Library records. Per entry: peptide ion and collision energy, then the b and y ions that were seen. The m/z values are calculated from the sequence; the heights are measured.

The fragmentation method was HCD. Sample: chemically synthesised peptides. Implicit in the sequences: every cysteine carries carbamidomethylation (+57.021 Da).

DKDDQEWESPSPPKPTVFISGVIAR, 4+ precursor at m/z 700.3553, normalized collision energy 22
229.6579 26 y4++
244.1292 41 b2
246.1561 49 y2
258.1686 9 y5++
301.6847 171 y6++
358.2267 110 y7++
359.1561 6 b3
359.2401 203 y3
431.7609 93 y8++
458.3085 133 y4
459.1854 44 b7++
462.2819 8 y13+++
474.1831 16 b4
481.2951 7 y9++
494.6328 42 y14+++
515.3300 586 y5
523.7067 118 b8++
555.9944 389 y16+++
567.2227 186 b9++
585.0051 68 y17+++
602.3621 999 y6
615.7491 27 b10++
628.0193 6 y18+++
646.3023 21 b17+++
659.2651 80 b11++
692.9192 20 y13++
695.3251 102 b18+++
707.7915 8 b12++
715.4461 164 y7
731.2842 104 b6
733.0198 72 b19+++
741.4456 303 y14++
762.0305 123 b20+++
784.9616 83 y15++
814.0604 14 b22+++
833.4880 470 y16++
862.5145 53 y8
877.0040 177 y17++
917.3635 96 b7
919.4156 42 b16++
941.5253 53 y18++
968.9498 353 b17++
1042.4840 505 b18++
1046.4061 160 b8
1099.0260 94 b19++
1133.4382 168 b9
1142.5420 14 b20++
1159.6833 10 y11
1171.0527 50 b21++
1220.5870 13 b22++
1317.5229 38 b11

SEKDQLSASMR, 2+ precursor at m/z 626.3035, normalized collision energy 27
175.1190 175 y1
217.0819 80 b2
393.1915 72 y3
460.2038 304 b4
464.2286 216 y4
518.2662 999 y9++
551.2606 550 y5
588.2624 208 b5
664.3447 398 y6
701.3464 219 b6
792.4033 345 y7
907.4302 685 y8
1035.5251 235 y9

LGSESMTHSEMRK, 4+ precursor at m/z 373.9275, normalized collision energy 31
147.1128 145 y1
171.1128 165 b2
217.6308 19 y3++
258.1448 41 b3
303.2139 44 y2
325.6682 32 y5++
394.1976 531 y6++
434.2544 283 y3
444.7214 484 y7++
510.2417 220 y8++
553.7577 688 y9++
563.2970 195 y4
618.2790 229 y10++
650.3290 999 y5
661.7950 15 y11++
787.3879 343 y6
888.4356 241 y7
1019.4761 19 y8

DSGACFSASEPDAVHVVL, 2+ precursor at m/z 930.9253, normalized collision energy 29
132.1019 81 y1
203.0663 109 b2
231.1703 63 y2
260.0877 391 b3
331.1248 780 b4
467.2976 893 y4
491.1555 530 b5
566.3661 107 y5
637.4032 135 y6
638.2239 346 b6
725.2559 101 b7
796.2930 133 b8
849.4828 999 y8
978.5255 231 y9
1065.5575 586 y10
1136.5946 422 y11
1223.6266 687 y12
1370.6951 275 y13
1530.7257 43 y14

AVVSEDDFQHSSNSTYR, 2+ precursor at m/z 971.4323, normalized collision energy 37
171.1128 999 b2
175.1190 322 y1
270.1812 143 b3
338.1823 126 y2
357.2133 75 b4
439.2299 80 y3
476.2176 76 y8++
526.2620 186 y4
640.3049 147 y5
727.3369 331 y6
814.3690 933 y7
836.8453 117 y14++
951.4279 904 y8
1079.4865 301 y9
1226.5549 400 y10
1341.5818 196 y11
1456.6088 262 y12
1672.6833 269 y14

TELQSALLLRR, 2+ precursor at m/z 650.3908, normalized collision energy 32
175.1190 605 y1
231.0975 693 b2
344.1816 191 b3
478.8036 136 y8++
535.3456 999 y9++
599.8669 77 y10++
741.5094 98 y6
828.5414 178 y7
956.6000 80 y8
1125.6626 274 b10

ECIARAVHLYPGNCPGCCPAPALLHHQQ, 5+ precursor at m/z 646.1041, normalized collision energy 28
147.0764 176 y1
275.1300 144 y4++
275.1350 144 y2
412.1939 202 y3
469.2373 281 b8++
472.2591 393 y8++
494.5821 142 b13+++
507.7776 89 y9++
525.7793 317 b9++
529.2502 274 y14+++
547.9257 81 b14+++
549.2528 381 y4
556.3040 423 y10++
607.3110 579 b10++
636.3193 304 y11++
662.3369 173 y5
684.3481 503 b12++
716.3347 198 y12++
741.3695 836 b13++
744.8454 210 y13++
793.3718 999 y14++
800.4083 200 b7
821.3849 508 b14++
898.4220 149 b16++
937.4672 133 b8
943.5108 492 y8
1014.5479 98 y9
1027.4789 60 b27+++
1050.5513 138 b9
1111.6007 214 y10
1213.6146 383 b10

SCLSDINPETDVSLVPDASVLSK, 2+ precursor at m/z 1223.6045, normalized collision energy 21
234.1448 18 y2
347.2289 22 y3
361.1540 16 b3
533.3293 17 y5
563.2130 49 b5
604.3665 17 y6
676.2971 124 b6
790.3400 177 b7
816.4462 999 y8
885.9597 23 y17++
915.5146 277 y9
1016.4354 17 b9
1028.5986 56 y10
1043.5311 28 y20++
1100.0731 17 y21++
1115.6306 182 y11
1232.5100 46 b11
1329.7261 79 y13
1331.5784 110 b12
1418.6104 20 b13
1430.7737 26 y14
1531.6945 76 b14
1630.7629 436 b15
1656.8690 368 y16
1770.9120 164 y17

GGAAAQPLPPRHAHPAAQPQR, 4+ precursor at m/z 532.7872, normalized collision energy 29
115.0502 26 b2
175.1190 19 y1
186.0873 234 b3
257.1244 155 b4
300.1666 67 y5++
328.1616 97 b5
384.2116 217 y7++
400.2303 30 y3
452.7410 23 y8++
456.2201 49 b6
488.2596 337 y9++
488.2640 337 y13+++
525.9587 31 y14+++
528.2889 21 y4
558.3096 999 y15+++
599.3260 49 y5
600.9958 61 y16+++
624.6749 302 y17+++
648.3539 274 y18+++
670.3631 19 y6
672.0329 74 y19+++
683.3660 28 y12++
731.8923 560 y13++
767.4158 182 y7
788.4344 48 y14++
836.9608 558 y15++

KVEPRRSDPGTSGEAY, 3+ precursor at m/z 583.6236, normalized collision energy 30
182.0812 512 y1
253.1183 180 y2
357.2133 9 b3
382.1609 4 y3
484.7672 222 b8++
612.3282 24 b11++
655.8442 18 b12++
684.3549 80 b13++
696.8287 22 y13++
748.8762 901 b14++
761.3500 23 y14++
781.3363 52 y8
784.3948 999 b15++
810.8843 32 y15++
968.5272 69 b8